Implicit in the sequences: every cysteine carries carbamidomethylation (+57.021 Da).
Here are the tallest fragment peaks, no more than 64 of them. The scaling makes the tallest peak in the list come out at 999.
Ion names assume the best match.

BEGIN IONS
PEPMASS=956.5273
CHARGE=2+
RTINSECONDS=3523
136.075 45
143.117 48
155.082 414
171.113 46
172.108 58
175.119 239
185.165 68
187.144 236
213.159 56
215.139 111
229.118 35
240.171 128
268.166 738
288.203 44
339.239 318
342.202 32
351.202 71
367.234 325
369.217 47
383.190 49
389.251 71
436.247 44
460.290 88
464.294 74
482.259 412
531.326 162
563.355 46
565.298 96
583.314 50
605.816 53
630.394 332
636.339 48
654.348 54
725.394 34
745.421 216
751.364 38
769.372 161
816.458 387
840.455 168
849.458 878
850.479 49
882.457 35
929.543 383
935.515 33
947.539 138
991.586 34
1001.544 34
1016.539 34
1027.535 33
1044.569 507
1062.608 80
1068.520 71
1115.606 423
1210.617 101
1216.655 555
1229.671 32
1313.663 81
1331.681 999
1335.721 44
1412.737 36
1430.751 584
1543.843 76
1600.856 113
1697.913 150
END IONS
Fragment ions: 175.119 = y1; 288.203 = y2; 389.251 = y3; 460.290 = y4; 531.326 = y5; 630.394 = y6; 745.421 = y7; 816.458 = y8; 929.543 = y9; 1044.569 = y10; 1115.606 = y11; 1216.655 = y12; 1331.681 = y13; 1430.751 = y14; 1543.843 = y15; 1600.856 = y16; 1697.913 = y17; 849.458 = y17^2; 215.139 = b2; 369.217 = b4; 1027.535 = y10-NH3; 1313.663 = y13-H2O; 1412.737 = y14-H2O; 840.455 = y17-H2O^2; 351.202 = b4-H2O; 563.355 = b6-H2O; 187.144 = a2; 143.117 = GL-CO internal; 155.082 = PG internal; 171.113 = GL internal; 185.165 = LV-CO internal; 213.159 = LV internal; 229.118 = DL internal; 268.166 = LPG internal; 367.234 = PGLV internal; 482.259 = PGLVD internal; 583.314 = PGLVDT internal
Proposed peptides: {"TLPGLVDTADLADVAATIR": "very high, 99%"}
Modified residues: none
Calculated monoisotopic mass: 1911.0313 Da
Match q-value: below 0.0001
Source protein: L-allo-threonine aldolase, PLP-dependent (itaE, Q0RTN8)
Position in protein: 94-112
Taxon: Frankia alni
Order not fixed by the main ion series: T1-L2

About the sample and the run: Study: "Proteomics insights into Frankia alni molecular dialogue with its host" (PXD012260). Species sampled: Frankia alni ACN14a. The sample: strain: ACN14a. The digestion used trypsin. The measurements were made on Q Exactive.